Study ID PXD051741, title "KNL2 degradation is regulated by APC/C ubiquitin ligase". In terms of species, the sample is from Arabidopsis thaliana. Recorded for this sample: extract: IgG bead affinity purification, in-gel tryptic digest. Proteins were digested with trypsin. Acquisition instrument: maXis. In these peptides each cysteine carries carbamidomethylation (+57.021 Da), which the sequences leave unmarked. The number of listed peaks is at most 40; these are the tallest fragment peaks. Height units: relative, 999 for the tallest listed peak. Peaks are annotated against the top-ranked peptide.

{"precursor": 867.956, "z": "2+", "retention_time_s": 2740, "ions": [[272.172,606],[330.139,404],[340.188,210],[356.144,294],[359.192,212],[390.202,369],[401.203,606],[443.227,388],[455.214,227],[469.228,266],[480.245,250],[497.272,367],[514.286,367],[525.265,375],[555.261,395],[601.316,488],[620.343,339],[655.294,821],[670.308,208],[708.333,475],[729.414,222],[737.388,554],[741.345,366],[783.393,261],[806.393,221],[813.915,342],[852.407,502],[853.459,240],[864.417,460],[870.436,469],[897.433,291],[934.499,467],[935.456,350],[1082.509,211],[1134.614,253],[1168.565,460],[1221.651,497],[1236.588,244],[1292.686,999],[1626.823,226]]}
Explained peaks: 620.343: y(6) | 934.499: y(9) +SNL | 1134.614: y(11) +SI | 1221.651: y(12) +S | 1292.686: y(13) +A | 330.139: b(3) +TNN | 443.227: b(4) +I | 670.308: b(7)-H2O | 783.393: b(8)-H2O | 870.436: b(9)-H2O | 359.192: int(IASS)
Peptide matches: {"TNNIASSISNLGATMLK": 0.90}
Elemental formula: C72H127N21O26S
Theoretical neutral mass: 1733.8982 Da
Share of listed intensity explained: 29%
Backbone bonds with an ion: 6 of 16
Neutral mass: 1733.897 Da